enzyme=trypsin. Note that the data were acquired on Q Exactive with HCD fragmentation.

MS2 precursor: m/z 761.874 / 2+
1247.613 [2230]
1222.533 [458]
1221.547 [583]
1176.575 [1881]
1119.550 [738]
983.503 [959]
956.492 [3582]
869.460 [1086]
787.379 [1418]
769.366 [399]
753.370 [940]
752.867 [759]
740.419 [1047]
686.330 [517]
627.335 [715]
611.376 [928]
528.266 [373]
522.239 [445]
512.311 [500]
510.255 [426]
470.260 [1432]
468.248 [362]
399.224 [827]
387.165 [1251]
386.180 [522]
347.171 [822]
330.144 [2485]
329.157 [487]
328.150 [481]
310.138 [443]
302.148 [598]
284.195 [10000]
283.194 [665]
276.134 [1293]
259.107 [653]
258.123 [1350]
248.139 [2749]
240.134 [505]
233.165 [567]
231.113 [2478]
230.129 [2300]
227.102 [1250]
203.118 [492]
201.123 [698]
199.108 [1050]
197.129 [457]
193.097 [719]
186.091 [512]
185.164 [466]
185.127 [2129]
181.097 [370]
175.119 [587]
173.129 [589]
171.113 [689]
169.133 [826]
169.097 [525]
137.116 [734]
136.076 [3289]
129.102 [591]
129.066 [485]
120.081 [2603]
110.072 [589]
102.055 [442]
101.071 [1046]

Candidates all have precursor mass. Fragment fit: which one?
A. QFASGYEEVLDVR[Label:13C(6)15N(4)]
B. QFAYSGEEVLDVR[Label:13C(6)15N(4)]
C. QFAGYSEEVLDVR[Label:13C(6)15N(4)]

The peptide is QFAGYSEEVLDVR[Label:13C(6)15N(4)] (C). How many b and y ions does each candidate match? 11 for A, 11 for B and 13 for C.

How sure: 0.99
Fragment annotation:
| m/z | ion |
|---|---|
| 185.127 | y1 |
| 284.195 | y2 |
| 399.224 | y3 |
| 512.311 | y4 |
| 611.376 | y5 |
| 740.419 | y6 |
| 869.460 | y7 |
| 956.492 | y8 |
| 1119.550 | y9 |
| 1176.575 | y10 |
| 1247.613 | y11 |
| 276.134 | b2 |
| 347.171 | b3 |
| 258.123 | b2-H2O |
| 259.107 | b2-NH3 |
| 329.157 | b3-H2O |
| 330.144 | b3-NH3 |
| 386.180 | b4-H2O |
| 387.165 | b4-NH3 |
| 1221.547 | b11-H2O |
| 1222.533 | b11-NH3 |
| 101.071 | a1 |
| 248.139 | a2 |
| 752.867 | prec-H2O++ |
| 129.066 | int. AG |
| 102.055 | Imm-E |
| 120.081 | Imm-F |
| 136.076 | Imm-Y |
| 753.370 | prec-H2O++ isotope |